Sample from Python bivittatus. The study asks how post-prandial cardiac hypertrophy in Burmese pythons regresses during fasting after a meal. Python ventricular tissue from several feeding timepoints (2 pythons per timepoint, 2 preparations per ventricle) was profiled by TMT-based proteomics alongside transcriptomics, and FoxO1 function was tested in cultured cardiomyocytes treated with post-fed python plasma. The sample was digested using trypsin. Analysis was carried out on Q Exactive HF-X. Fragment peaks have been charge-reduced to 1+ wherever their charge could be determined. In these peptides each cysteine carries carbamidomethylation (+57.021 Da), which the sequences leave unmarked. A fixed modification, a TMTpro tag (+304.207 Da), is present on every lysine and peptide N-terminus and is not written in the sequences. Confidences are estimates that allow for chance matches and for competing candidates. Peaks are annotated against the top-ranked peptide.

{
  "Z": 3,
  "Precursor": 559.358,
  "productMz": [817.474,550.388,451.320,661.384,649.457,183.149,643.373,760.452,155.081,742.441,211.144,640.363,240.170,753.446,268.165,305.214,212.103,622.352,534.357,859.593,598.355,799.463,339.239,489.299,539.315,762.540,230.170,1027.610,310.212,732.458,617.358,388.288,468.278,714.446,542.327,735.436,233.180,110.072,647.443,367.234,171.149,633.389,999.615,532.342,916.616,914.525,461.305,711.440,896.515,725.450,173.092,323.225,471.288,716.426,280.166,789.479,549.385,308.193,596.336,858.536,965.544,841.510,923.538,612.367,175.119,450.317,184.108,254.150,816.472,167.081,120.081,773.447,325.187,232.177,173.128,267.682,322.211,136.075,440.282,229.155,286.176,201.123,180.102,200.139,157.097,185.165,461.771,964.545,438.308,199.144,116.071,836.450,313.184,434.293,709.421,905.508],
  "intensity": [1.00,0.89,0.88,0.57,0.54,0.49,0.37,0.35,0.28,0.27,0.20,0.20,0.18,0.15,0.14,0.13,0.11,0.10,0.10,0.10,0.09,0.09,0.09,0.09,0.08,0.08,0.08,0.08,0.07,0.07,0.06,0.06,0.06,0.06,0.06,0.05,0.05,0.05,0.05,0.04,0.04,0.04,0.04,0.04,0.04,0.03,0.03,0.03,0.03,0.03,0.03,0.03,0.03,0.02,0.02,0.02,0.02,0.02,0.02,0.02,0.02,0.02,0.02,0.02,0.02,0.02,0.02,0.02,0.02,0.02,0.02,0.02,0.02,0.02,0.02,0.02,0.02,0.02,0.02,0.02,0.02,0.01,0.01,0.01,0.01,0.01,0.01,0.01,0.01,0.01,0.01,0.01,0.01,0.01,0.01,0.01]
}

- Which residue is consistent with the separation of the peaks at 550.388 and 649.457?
  Peak-to-peak difference 99.069; matches valine (V), residue mass 99.068.

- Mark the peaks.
  155.081 is GP internal; 157.097 is VG internal; 171.149 is VV-CO internal; 173.092 is AT internal; 173.128 is TV-CO internal; 183.149 is PI-CO internal; 199.144 is VV internal; 201.123 is TV internal; 211.144 is PI internal; 254.150 is VGP internal; 268.165 is GPI internal; 305.214 is intact tag; 310.212 is PIV internal; 367.234 is VGPI internal; 434.293 is y1-NH3; 451.320 is y1; 461.305 is a2; 471.288 is b2-H2O; 489.299 is b2; 532.342 is a3; 542.327 is b3-H2O; 550.388 is y2; 633.389 is a4; 643.373 is b4-H2O; 649.457 is y3; 661.384 is b4; 732.458 is a5; 742.441 is b5-H2O; 760.452 is b5; 762.540 is y4; 789.479 is a6; 799.463 is b6-H2O; 817.474 is b6; 859.593 is y5; 896.515 is b7-H2O; 914.525 is b7; 916.616 is y6; 999.615 is a8; 1027.610 is b8

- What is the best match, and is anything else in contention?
  PSATVGPIVVK
Probability correct: 99%

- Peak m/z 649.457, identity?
  You are looking at y3 at m/z 649.457, which corresponds to the last 3 residues (VVK), charge 1+.

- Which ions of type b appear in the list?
  b2, b4, b5, b6, b7 and b8.

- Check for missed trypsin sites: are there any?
  No, none.

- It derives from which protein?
  Titin (TTN, A0A9F5I8Y1), residues 15397 to 15407.